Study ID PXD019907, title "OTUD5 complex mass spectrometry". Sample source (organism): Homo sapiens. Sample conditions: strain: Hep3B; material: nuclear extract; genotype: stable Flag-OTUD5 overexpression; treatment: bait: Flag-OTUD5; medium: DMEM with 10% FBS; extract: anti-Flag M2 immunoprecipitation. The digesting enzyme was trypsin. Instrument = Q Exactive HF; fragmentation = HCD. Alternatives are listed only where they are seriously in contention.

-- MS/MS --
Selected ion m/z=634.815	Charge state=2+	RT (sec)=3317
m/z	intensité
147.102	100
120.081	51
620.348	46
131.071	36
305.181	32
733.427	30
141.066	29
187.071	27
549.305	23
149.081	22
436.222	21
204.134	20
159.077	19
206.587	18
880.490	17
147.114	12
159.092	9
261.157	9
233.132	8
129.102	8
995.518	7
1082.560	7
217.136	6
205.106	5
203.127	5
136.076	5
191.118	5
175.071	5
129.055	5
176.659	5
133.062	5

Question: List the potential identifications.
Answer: ADSDFLALMTGK
Match probability: 0.99

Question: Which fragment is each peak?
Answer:
y1: 147.114
y2: 204.134
y3: 305.181
y4: 436.222
y5: 549.305
y6: 620.348
y7: 733.427
y8: 880.490
y9: 995.518
y10: 1082.560
b2: 187.071
y1-H2O: 129.102
a2: 159.077
internal-FL: 261.157
F immonium: 120.081